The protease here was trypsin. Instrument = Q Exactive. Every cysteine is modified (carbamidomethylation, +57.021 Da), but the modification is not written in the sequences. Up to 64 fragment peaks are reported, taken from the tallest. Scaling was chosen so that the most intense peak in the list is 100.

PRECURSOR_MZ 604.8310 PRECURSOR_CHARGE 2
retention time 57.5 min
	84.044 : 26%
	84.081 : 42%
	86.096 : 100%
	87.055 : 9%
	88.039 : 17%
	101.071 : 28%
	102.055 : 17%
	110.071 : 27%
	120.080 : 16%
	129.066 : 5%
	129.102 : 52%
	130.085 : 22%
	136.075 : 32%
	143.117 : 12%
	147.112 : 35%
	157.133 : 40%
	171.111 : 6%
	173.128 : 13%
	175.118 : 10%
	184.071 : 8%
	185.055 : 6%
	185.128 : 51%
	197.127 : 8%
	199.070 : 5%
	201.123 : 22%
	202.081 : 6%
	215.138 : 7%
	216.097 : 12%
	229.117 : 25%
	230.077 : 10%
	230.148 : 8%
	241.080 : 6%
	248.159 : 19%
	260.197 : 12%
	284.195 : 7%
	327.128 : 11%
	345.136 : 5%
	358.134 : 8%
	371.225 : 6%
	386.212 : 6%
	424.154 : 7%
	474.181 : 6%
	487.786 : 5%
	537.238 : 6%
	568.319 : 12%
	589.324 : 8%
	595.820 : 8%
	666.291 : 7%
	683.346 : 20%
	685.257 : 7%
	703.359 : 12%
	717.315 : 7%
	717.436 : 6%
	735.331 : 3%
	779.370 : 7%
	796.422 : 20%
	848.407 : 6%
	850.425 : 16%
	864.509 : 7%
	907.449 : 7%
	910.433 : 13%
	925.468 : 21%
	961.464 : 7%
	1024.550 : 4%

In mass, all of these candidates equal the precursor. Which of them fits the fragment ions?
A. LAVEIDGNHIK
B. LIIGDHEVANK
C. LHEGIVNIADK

Candidate A. Match counts for b and y ions: 9 for A, 1 for B and 1 for C.

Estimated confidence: high, 90%
Fragment assignments:
immonium E-H2O	84.044
immonium K-NH3	84.081
immonium L/I	86.096
immonium N	87.055
immonium D	88.039
immonium E	102.055
immonium H	110.071
y(1)-H2O+	129.102
y(1)-NH3+	130.085
y(1)+	147.112
a(2)+	157.133
b(2)+	185.128
y(2)+	260.197
b(3)+	284.195
internal DGNH	424.154
y(5)+	568.319
precursor-H2O++	595.820
y(6)+	683.346
y(7)+	796.422
y(8)-H2O+	907.449
y(8)+	925.468
y(9)+	1024.550